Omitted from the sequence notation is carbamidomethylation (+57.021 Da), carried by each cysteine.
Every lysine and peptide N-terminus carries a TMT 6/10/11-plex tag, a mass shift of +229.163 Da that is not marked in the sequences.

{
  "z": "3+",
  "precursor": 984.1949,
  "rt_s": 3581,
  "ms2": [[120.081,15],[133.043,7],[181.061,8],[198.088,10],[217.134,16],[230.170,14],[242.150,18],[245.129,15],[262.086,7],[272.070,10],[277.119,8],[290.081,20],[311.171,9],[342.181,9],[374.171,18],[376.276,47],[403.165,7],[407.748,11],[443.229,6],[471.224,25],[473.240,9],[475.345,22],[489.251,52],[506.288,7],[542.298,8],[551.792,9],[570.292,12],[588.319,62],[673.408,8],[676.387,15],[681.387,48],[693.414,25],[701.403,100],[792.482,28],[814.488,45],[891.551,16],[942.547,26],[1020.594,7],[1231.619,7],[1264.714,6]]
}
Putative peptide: GSDVILQCEISGTPPFEVVW[Dioxidation]VK, 0.90
Modified residues: dioxidation on W20; Chemical formula: C128[13C]8H214N28[15N]2O40S; Precursor mass error: +2.2 ppm; Matched intensity: 92%; Cleavages seen: 14 of 21; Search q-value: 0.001; Protein match: Titin (Ttn, A2ASS6); Organism: Mus musculus; Stretches of unproven order: G1-D3, C8-E9, I10-T13, P15-F16
Assignments: 120.081: immonium F; 133.043: immonium C(cam); 217.134: int PF-28; 230.170: whole tag; 242.150: int LQ; 245.129: int PF; 262.086: int CE-28; 272.070: int CE-18; 277.119: int FE; 290.081: int CE; 342.181: int PPF; 374.171: int PFE; 376.276: y1; 403.165: int CEI; 443.229: int TPPF; 471.224: int PPFE; 473.240: int PFEV; 475.345: y2; 489.251: b3; 570.292: int PPFEV; 588.319: b4; 673.408: a5; 676.387: y3-17; 681.387: y9^2; 693.414: y3; 701.403: b5; 792.482: y4; 814.488: b6; 891.551: y5; 942.547: b7; 1020.594: y6; 1231.619: b9; 1264.714: y8

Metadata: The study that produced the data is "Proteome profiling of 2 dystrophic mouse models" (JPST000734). The sample is from Mus musculus. Conditions of this sample: strain: C57BL/6 background; material: tibialis anterior muscle; health: mixed: healthy and Duchenne muscular dystrophy models; time: 16 weeks of age; multiplexed genotypes: wild type, mdx, mdx52 (3 mice each); fraction: IEF fraction 26. Digestion of the proteins employed trypsin. Fragment spectra were generated by HCD and measured on Q Exactive.